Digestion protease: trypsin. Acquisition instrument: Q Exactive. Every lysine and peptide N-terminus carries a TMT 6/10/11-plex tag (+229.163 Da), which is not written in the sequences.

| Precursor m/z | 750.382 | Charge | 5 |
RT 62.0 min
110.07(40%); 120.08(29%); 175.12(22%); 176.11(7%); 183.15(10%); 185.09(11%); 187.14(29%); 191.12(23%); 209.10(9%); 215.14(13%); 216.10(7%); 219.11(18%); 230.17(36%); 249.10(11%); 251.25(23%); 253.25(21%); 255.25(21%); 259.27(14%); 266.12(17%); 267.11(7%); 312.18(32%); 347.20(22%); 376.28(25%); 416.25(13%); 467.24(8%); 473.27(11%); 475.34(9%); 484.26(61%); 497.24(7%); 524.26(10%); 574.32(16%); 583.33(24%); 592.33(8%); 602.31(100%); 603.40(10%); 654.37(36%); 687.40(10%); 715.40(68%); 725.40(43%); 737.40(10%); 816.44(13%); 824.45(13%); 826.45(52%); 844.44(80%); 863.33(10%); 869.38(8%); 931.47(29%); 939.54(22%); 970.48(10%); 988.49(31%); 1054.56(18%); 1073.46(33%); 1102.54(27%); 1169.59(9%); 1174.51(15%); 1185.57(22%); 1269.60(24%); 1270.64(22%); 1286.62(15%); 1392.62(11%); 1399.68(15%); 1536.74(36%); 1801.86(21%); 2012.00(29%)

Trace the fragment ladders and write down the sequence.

The precursor's neutral mass is 3746.874 Da, given m/z 750.382 and charge 5+.

In the y series, reading runs from the C-terminus and begins at water plus a proton (19.018):
y1 175.12: +156.10 = R
y3 347.20: +172.08 = possibly A + T (order not shown)
y4 484.26: +137.06 = H
y5 583.33: +99.07 = V
y6 654.37: +71.04 = A
y7 725.40: +71.03 = A
y8 826.45: +101.05 = T
y9 939.54: +113.09 = L/I
y10 1054.56: +115.02 = D
y11 1169.59: +115.03 = D
y12 1270.64: +101.05 = T
y13 1399.68: +129.04 = E
y14 1536.74: +137.06 = H
y16 1801.86: +265.12 = possibly H + Q (order not shown)
y18 2012.00: +210.14 = possibly L/I + P (order not shown)
Step from the last y ion to MH+: 1735.88 = an unresolved gap

For the b series, read from the N-terminus and start from a proton (1.007):
b1 416.25: +415.24 = W with the terminal +229.16
b2 473.27: +57.02 = G
b3 602.31: +129.04 = E
b4 715.40: +113.09 = L/I
b5 844.44: +129.04 = E
b6 931.47: +87.03 = S
b7 988.49: +57.02 = G
b8 1102.54: +114.05 = N

Given the precursor mass, the b ion at 1102.54 and the y ion at 2012.00 break bonds that are 634.35 apart: an unresolved gap

Partial sequence: WGELESGN[gap 634.35][gap 210.14][gap 265.12]HETDDLTAAVH[gap 172.08]R. I and L are not distinguished.

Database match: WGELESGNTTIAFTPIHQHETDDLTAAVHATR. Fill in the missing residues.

634.35 Da is TTIAFT, whose residues add up to 634.333.
210.14 Da is PI, whose residues add up to 210.137.
265.12 Da is HQ, whose residues add up to 265.117.
172.08 Da is AT, whose residues add up to 172.085.
The whole peptide comes to 3746.849 Da, against 3746.874 measured.

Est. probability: 90%
Peak identities: 120.08 -> imm(F) | 175.12 -> y1 | 187.14 -> internal-TI-CO | 191.12 -> internal-AF-CO | 209.10 -> internal-HA | 215.14 -> internal-TI | 216.10 -> internal-NT | 219.11 -> internal-AF | 230.17 -> intact tag | 249.10 -> internal-HE-H2O | 266.12 -> internal-HQ | 267.11 -> internal-HE | 347.20 -> y3 | 416.25 -> b1 | 467.24 -> y13^3 | 473.27 -> b2 | 484.26 -> y4 | 574.32 -> a3 | 583.33 -> y5 | 602.31 -> b3 | 654.37 -> y6 | 687.40 -> a4 | 715.40 -> b4 | 725.40 -> y7 | 816.44 -> a5 | 826.45 -> y8 | 844.44 -> b5 | 931.47 -> b6 | 939.54 -> y9 | 970.48 -> b7-H2O | 988.49 -> b7 | 1054.56 -> y10 | 1102.54 -> b8 | 1169.59 -> y11 | 1185.57 -> b9-H2O | 1270.64 -> y12 | 1286.62 -> b10-H2O | 1399.68 -> y13 | 1536.74 -> y14 | 1801.86 -> y16 | 2012.00 -> y18